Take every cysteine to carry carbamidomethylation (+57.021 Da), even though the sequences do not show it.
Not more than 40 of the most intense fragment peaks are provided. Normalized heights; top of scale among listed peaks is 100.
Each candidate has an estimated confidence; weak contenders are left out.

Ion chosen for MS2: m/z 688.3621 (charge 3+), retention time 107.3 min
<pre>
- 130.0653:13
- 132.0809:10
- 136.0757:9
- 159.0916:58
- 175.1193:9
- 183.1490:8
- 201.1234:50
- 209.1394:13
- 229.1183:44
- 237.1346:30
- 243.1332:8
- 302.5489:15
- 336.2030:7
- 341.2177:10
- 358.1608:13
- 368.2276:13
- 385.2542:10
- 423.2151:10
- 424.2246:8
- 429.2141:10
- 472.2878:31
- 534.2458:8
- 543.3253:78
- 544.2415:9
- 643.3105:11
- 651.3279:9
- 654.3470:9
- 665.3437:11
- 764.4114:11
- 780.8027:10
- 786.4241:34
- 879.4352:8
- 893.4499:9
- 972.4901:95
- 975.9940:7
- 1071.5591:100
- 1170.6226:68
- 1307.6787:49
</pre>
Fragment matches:
175.1193 y1
385.2542 y3
472.2878 y4
543.3253 y5
786.4241 y7
972.4901 y9
1071.5591 y10
1170.6226 y11
1307.6787 y12
654.3470 y12++
229.1183 b2
893.4499 b7
368.2276 y3-NH3
879.4352 b16-H2O++
201.1234 a2
209.1394 int VH-CO
237.1346 int VH
243.1332 int LE
336.2030 int VHV
358.1608 int DLE
423.2151 int WVH
429.2141 int LEW
544.2415 int DLEW
159.0916 Imm-W
ID: IDLEWVHVVGEGWASPLR 99%
Precursor error: +0.4 ppm | Backbone bonds with an ion: 10 of 17 | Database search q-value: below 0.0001 | From protein: sulfate adenylyltransferase (KK1_030113, A0A151S0C7) | Protein positions: 110-127 | Order not shown by the fragments: I1-D2, L3-V6, G10-E11, G12-W13, P16-L17

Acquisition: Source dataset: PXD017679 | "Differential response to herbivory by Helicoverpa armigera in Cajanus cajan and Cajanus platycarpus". The sample material stems from Cajanus cajan. The sample: material: leaf. Protease used: trypsin. Recorded on Q Exactive HF.